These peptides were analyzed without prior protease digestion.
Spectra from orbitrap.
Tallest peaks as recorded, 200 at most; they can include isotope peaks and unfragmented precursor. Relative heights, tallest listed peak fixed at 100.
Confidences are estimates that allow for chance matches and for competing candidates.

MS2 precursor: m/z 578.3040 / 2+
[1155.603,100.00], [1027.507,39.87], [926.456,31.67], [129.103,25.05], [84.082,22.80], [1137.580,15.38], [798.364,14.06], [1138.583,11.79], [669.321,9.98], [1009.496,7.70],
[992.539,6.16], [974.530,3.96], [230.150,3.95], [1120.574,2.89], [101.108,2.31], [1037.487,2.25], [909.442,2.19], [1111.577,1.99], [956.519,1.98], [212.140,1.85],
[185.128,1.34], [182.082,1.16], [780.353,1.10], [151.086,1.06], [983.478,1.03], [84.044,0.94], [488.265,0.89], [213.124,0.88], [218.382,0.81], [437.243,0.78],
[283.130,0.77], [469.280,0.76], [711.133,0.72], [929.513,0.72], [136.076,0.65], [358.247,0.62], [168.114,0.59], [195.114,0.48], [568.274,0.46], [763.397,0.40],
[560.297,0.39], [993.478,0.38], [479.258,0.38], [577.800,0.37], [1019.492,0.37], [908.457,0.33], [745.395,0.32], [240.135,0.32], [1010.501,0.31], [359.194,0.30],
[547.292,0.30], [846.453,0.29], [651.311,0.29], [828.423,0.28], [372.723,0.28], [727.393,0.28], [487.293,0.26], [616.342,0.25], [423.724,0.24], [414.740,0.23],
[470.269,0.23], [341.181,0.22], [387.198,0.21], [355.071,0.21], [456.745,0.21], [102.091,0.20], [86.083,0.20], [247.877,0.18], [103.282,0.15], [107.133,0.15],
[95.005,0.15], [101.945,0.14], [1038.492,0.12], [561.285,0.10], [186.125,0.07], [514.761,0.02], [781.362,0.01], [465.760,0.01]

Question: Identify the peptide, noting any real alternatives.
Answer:
* KTKETRETY - secure

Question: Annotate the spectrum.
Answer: 84.044: immonium E-H2O, 84.082: immonium K-NH3, 101.108: a1, 136.076: immonium Y, 182.082: y1, 212.140: b2-H2O, 213.124: b2-NH3, 230.150: b2, 283.130: y2, 341.181: int. TKE-H2O, 358.247: b3, 359.194: int. TKE, 372.723: b6++, 387.198: int. ETR, 437.243: b7++, 469.280: b4-H2O, 479.258: b8-NH3++, 487.293: b4, 568.274: y4, 651.311: y5-H2O, 669.321: y5, 780.353: y6-H2O, 781.362: y6-H2O iso1, 798.364: y6, 908.457: y7-H2O, 926.456: y7, 956.519: b8-H2O, 974.530: b8, 1009.496: y8-H2O, 1010.501: y8-H2O iso1, 1027.507: y8, 1155.603: precursor

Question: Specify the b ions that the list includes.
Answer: b2, b3, b4, b6, b7 and b8.

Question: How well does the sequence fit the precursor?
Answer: The computed m/z is 578.3039; the error is therefore +0.3 ppm.

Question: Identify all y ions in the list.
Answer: y1, y2, y4, y5, y6, y7 and y8.